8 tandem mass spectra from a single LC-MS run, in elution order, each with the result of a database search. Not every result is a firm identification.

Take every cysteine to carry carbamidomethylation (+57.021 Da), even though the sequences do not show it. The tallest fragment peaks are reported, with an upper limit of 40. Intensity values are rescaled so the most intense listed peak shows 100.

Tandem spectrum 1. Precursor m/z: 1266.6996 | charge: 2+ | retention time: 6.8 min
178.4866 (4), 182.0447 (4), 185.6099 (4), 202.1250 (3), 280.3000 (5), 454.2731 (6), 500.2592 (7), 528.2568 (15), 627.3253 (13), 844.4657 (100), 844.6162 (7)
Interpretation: NSSFHFLRELSRVLHTNVVFK selected as M+2 (tentative)
Measured neutral mass: 2531.385 Da (M+2 peak)
Peak assignments: y7+ at 844.47

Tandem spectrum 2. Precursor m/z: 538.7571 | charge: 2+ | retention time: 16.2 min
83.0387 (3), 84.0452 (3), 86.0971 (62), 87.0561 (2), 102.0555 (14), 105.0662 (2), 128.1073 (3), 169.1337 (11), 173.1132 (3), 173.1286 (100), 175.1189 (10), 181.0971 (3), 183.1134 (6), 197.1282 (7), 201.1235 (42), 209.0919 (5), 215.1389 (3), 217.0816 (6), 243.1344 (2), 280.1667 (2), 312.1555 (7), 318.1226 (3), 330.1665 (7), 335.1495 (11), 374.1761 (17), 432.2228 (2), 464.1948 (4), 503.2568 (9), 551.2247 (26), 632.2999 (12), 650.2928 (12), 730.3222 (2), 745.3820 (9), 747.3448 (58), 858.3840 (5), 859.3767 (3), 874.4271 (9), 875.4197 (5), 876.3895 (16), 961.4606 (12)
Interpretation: SIEPVSECR (firm)
Calculated mass: 1075.4968 Da
Mass error: +2.6 ppm
Backbone bonds with an ion: 7 of 8
Measured neutral mass: 1075.500 Da
Peak assignments: a2+ at 173.13 | imm L/I at 86.10 | y6+ at 747.34 | b2+ at 201.12 | y4+ at 551.22 | y6++ at 374.18 | y7+ at 876.39 | imm E at 102.06 | y5+ at 650.29 | int(PV-CO) at 169.13 | y2+ at 335.15 | y1+ at 175.12 | b3-H2O+ at 312.16 | b3+ at 330.17 | int(PV) at 197.13 | b2-H2O+ at 183.11 | int(SE) at 217.08 | y7-H2O+ at 858.38 | y3+ at 464.19 | y2-NH3+ at 318.12 | imm E-H2O at 84.05 | int(IE-CO) at 215.14 | y6-NH3+ at 730.32 | int(IE) at 243.13

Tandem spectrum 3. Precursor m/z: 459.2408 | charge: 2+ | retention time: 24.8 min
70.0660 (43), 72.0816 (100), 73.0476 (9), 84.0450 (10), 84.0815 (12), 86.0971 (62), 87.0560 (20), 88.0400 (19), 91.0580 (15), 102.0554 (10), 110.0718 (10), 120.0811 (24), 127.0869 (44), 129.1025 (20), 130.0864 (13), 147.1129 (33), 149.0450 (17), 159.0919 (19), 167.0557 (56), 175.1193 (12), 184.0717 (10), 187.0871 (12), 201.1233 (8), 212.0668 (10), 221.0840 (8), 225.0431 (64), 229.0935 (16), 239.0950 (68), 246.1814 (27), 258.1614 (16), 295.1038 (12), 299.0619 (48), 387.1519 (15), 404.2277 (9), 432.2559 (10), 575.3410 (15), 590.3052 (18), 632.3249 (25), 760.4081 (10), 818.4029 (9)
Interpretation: VWDAAEVK (fair)
Measured neutral mass: 916.467 Da
Peak assignments: imm V at 72.08 | y1+ at 147.11 | y2+ at 246.18 | y6+ at 632.32 | y1-H2O+ at 129.10 | imm D at 88.04 | imm W at 159.09 | a2+ at 258.16 | int(DAAE) at 387.15 | y1-NH3+ at 130.09 | imm K-NH3 at 84.08 | imm E at 102.06 | imm E-H2O at 84.05 | y7+ at 818.40

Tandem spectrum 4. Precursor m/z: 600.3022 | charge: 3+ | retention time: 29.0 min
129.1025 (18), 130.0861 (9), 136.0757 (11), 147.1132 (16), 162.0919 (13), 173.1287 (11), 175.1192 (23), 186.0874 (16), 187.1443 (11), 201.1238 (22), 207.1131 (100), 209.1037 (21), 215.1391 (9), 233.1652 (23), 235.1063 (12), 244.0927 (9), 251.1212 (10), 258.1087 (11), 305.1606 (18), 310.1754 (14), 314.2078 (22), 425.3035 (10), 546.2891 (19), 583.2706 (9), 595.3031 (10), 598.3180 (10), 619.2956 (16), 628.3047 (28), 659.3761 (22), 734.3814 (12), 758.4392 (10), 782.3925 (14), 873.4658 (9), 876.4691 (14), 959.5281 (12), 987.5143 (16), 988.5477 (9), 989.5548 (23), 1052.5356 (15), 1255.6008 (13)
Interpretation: SFSTSVHSVNTNVQYK selected as M+1 (good)
Calculated mass: 1796.8693 Da
Backbone bonds with an ion: 5 of 15
Measured neutral mass: 1797.885 Da (M+1 peak)
Peak assignments: a2+ at 207.11 | y1-H2O+ at 129.10 | y1+ at 147.11 | y9+ at 1052.54 | y2+ at 310.18 | y14++ at 782.39 | y6-H2O+ at 734.38 | b2+ at 235.11 | imm Y at 136.08 | y10++ at 595.30 | y1-NH3+ at 130.09

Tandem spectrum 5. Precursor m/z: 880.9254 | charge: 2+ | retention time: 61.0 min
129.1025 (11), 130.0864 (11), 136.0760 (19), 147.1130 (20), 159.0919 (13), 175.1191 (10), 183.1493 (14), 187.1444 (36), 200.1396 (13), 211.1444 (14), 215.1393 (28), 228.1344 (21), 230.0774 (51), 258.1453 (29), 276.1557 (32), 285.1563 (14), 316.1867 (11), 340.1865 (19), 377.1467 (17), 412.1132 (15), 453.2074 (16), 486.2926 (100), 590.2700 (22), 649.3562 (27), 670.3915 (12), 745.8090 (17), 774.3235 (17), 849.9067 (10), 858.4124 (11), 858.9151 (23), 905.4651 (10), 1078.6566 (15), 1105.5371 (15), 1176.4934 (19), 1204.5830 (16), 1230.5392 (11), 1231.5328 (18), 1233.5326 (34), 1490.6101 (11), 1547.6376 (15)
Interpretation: LSPEDIERMIN(deam)DAEK (speculative); or LSPEDIERMINDAEK selected as M+1 (speculative)
Measured neutral mass: 1759.836 Da
Peak assignments under the best match: y2+ at 276.16 | y2-H2O+ at 258.15 | y1+ at 147.11 | y1-NH3+ at 130.09 | y1-H2O+ at 129.10

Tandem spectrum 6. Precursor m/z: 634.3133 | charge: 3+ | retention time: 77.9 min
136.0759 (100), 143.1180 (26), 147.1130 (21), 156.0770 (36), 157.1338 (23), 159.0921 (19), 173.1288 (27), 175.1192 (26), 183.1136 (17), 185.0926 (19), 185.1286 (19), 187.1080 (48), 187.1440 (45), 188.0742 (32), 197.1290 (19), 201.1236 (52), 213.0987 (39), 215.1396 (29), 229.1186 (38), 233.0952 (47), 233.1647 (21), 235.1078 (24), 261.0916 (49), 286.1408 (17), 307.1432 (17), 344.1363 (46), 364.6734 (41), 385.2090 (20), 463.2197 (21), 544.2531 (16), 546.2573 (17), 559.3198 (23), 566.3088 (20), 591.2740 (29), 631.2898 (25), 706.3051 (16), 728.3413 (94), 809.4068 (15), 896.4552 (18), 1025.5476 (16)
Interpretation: ITDFVSFYSLPSTVMGH (firm)
Calculated mass: 1899.9077 Da
Mass error: +5.5 ppm
Backbone bonds with an ion: 8 of 16
Measured neutral mass: 1899.918 Da
Peak assignments: imm Y at 136.08 | y7+ at 728.34 | int(SL) at 201.12 | int(VS) at 187.11 | y3+ at 344.14 | a2+ at 187.14 | y7++ at 364.67 | y2+ at 213.10 | y1+ at 156.08 | b2+ at 215.14 | int(SL-CO) at 173.13 | y6+ at 631.29 | int(SF) at 235.11 | int(TDFV) at 463.22 | int(SLPS) at 385.21 | b2-H2O+ at 197.13 | int(PS) at 185.09 | y10++ at 546.26 | int(SL-H2O) at 183.11 | int(PST) at 286.14 | y6-H2O++ at 307.14 | y5+ at 544.25

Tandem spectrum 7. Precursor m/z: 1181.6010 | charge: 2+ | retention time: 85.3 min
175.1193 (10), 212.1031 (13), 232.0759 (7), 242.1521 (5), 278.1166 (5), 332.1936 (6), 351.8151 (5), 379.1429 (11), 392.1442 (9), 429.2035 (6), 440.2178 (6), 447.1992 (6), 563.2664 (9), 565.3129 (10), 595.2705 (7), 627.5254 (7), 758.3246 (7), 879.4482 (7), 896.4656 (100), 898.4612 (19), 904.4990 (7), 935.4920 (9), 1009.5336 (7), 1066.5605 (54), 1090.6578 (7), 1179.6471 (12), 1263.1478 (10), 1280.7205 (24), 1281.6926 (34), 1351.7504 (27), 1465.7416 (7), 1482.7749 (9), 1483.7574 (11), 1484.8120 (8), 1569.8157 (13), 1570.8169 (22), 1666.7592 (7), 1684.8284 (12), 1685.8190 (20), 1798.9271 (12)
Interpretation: LAACFLDSMATLGIPAYGYGLR selected as M+2 (firm)
Calculated mass: 2359.1705 Da
Backbone bonds with an ion: 12 of 21
Measured neutral mass: 2361.187 Da (M+2 peak)
Peak assignments: y8+ at 896.47 | y10+ at 1066.56 | y13+ at 1351.75 | y12+ at 1280.72 | y15+ isotope at 1570.82 | y16+ isotope at 1685.82 | y15+ at 1569.82 | y16+ at 1684.83 | y11+ at 1179.65 | int(ACF) at 379.14 | y1+ at 175.12 | y5+ at 565.31 | y14+ at 1482.77 | b5+ at 563.27 | int(AC) at 232.08 | y8-NH3+ at 879.45 | y14-NH3+ at 1465.74 | y9+ at 1009.53 | int(GYG) at 278.12

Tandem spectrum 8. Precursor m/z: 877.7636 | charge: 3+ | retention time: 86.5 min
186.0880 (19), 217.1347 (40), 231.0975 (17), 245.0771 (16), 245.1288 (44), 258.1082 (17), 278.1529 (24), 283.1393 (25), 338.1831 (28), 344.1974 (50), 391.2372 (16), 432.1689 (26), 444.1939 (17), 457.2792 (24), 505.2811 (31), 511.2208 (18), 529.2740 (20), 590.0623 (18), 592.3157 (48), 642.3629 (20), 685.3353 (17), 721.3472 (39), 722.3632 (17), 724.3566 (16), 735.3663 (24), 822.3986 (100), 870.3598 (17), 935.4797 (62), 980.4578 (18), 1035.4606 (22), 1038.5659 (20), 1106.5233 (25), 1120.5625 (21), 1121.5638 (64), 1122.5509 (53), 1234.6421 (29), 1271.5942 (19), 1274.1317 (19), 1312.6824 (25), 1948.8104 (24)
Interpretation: NAPFVIYDEATSSLDAITESNIMK selected as M+2 (firm)
Calculated mass: 2628.2629 Da
Backbone bonds with an ion: 13 of 23
Measured neutral mass: 2630.269 Da (M+2 peak)
Peak assignments: y7+ at 822.40 | y10+ at 1121.56 | y8+ at 935.48 | int(PFV) at 344.20 | y5+ at 592.32 | int(PF) at 245.13 | int(PF-CO) at 217.13 | y6+ at 721.35 | y4+ at 505.28 | y11+ at 1234.64 | int(TESN) at 432.17 | b3+ at 283.14 | int(PFVI) at 457.28 | int(PFVIYD) at 735.37 | y2+ at 278.15 | b6+ at 642.36 | b5+ at 529.27 | b2+ at 186.09 | int(TE) at 231.10 | int(DE) at 245.08 | y3+ at 391.24

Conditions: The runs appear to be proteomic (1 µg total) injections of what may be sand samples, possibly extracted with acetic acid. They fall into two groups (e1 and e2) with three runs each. Proteolysis: trypsin. The experiment used HCD for fragmentation.